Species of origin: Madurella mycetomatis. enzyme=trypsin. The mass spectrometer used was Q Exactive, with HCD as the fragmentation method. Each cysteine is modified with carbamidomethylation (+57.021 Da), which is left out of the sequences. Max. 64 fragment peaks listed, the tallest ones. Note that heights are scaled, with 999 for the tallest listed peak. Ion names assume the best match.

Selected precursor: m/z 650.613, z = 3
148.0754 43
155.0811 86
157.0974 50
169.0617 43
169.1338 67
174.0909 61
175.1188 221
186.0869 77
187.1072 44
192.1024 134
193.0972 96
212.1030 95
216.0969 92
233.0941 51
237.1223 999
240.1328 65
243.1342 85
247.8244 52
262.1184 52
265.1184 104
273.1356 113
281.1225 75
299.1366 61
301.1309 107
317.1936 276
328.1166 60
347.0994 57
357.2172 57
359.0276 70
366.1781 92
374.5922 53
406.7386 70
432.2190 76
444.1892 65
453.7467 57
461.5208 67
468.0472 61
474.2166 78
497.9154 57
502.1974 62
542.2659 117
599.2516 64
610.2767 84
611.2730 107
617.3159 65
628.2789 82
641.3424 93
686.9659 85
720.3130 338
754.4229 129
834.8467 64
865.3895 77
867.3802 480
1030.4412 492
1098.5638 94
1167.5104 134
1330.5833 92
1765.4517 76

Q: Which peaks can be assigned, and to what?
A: 175.12 y1, 317.19 y3, 432.22 y4, 720.31 y7, 867.38 y8, 1030.44 y9, 1167.51 y10, 1330.58 y11, 265.12 b2, 834.85 y16-NH3²⁺, 237.12 a2, 155.08 internal GP, 212.10 internal GPG, 273.14 internal YH-CO, 299.14 internal PGGS, 301.13 internal YH

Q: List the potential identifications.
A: TYGPGGSYHYFAGCDAAR
Confidence in the match: high
Other possibilities: none close

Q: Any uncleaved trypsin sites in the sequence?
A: No missed sites.

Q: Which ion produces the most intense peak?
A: Assignment for m/z 237.1223: a2, i.e. the first 2 residues (TY), charge 1+, minus CO.

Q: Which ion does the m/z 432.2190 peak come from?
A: Peak at m/z 432.2190, assigned y4: the last 4 residues (DAAR), charge 1+.